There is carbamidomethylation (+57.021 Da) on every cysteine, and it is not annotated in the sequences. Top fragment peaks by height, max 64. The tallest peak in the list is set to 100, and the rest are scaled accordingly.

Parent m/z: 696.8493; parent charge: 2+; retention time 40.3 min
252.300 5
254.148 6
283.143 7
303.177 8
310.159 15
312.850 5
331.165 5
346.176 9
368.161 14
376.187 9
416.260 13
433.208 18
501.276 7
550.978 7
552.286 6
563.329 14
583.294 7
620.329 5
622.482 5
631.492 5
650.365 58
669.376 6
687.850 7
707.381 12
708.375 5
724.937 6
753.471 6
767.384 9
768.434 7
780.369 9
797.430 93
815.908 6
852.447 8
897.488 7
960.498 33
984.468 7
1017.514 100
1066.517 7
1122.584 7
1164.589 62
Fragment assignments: {"y2": 303.177, "internal-FGY": 368.161, "b3": 376.187, "y3": 416.260, "b4": 433.208, "y4": 563.329, "y5": 650.365, "precursor-H2O²⁺": 687.850, "y6": 797.430, "y7": 960.498, "y8": 1017.514, "y9": 1164.589}
Potential peptides: {"DIFGYFSFLQR": "99%"}
Chemical formula: C68H93N15O17 | Calculated mass: 1391.6874 Da | Precursor mass error: -2.4 ppm | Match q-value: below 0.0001

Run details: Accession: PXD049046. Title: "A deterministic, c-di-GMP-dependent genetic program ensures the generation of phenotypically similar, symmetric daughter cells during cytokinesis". The sample analysed here came from Myxococcus xanthus. Enzyme used for proteolysis: trypsin. Peptides were fragmented with HCD and the spectra were recorded on Orbitrap Exploris 480.